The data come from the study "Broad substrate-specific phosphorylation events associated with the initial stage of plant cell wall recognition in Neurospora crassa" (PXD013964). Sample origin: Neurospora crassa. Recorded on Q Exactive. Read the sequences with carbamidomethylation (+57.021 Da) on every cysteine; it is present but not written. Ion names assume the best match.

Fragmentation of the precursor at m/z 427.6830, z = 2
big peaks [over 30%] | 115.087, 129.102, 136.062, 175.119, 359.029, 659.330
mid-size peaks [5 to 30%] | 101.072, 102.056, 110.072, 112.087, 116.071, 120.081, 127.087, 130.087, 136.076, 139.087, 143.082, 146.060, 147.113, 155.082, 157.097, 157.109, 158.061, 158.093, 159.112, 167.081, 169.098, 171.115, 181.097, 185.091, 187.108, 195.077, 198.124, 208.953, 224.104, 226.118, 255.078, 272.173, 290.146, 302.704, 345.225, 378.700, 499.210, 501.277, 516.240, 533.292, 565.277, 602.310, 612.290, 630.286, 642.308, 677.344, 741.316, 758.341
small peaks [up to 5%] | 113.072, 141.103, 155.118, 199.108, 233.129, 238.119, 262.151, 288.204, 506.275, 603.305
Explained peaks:
* 112.087 = immonium R-17
* 127.087 = a2
* 155.082 = b2
* 157.109 = y1-18
* 158.093 = y1-17
* 175.119 = y1
* 224.104 = b3-98
* 288.204 = y2
* 345.225 = y3
* 533.292 = y5
* 602.310 = y6-98
* 603.305 = y6-98 iso1
* 659.330 = y7-98
Best hit: PGS(+79.97)GMGLR
How sure: very strong
Other possibilities: none
Theoretical neutral mass: 853.3517 Da | Mass error: -0.3 ppm | Observed mass: 853.351 Da